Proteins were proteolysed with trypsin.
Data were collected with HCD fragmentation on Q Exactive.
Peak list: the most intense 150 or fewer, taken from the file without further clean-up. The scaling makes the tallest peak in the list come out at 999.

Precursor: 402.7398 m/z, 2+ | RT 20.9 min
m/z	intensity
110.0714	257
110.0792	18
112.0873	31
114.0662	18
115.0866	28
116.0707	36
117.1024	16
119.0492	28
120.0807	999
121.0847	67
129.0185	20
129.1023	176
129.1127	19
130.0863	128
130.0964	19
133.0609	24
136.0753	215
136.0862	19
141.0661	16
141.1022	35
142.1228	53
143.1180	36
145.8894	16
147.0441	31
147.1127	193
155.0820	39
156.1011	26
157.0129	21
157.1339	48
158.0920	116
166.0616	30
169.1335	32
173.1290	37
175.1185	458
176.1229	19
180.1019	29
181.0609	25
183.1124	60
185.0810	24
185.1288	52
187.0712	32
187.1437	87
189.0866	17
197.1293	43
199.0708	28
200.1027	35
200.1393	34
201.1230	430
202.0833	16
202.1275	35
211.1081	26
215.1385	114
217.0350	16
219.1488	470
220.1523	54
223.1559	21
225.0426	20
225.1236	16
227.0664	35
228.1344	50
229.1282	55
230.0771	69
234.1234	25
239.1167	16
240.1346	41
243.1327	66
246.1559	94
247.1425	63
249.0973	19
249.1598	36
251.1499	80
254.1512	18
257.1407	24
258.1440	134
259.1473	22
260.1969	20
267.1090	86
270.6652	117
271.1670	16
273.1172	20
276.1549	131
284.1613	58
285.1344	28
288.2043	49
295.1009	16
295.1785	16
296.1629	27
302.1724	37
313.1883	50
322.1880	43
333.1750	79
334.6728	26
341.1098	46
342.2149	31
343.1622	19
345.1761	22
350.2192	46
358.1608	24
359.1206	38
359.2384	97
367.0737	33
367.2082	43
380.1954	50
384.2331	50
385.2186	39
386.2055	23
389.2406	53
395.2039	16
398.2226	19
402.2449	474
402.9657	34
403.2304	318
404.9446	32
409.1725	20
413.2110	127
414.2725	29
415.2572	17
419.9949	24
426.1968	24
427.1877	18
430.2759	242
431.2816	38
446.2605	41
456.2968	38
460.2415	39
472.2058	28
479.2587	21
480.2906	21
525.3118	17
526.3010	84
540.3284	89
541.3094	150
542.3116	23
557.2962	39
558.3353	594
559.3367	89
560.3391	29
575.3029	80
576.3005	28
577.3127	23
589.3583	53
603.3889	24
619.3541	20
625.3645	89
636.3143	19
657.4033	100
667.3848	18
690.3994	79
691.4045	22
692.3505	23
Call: FVQALAR
Estimated probability: 99%
PTMs: none; Mass error: -0.4 ppm; Matched intensity: 37%; Backbone bonds with an ion: 6 of 6; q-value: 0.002; Order taken from the database: none
Peak identities: Imm-F 120.08, y5 558.34, a2 219.15, y1 175.12, y4 430.28, b5-H2O 541.31, y1-NH3 158.09, y6 657.40, y3 359.24, y2 246.16, y5 iso1 559.34, Imm-F iso1 121.08, b2 247.14, y2-NH3 229.13, a2 iso1 220.15, internal QAL 313.19, y4 iso1 431.28, Imm-R-NH3 112.09, y3-NH3 342.21, y5 iso2 560.34, b5-H2O iso1 542.31, Imm-R 129.11, y1 iso1 176.12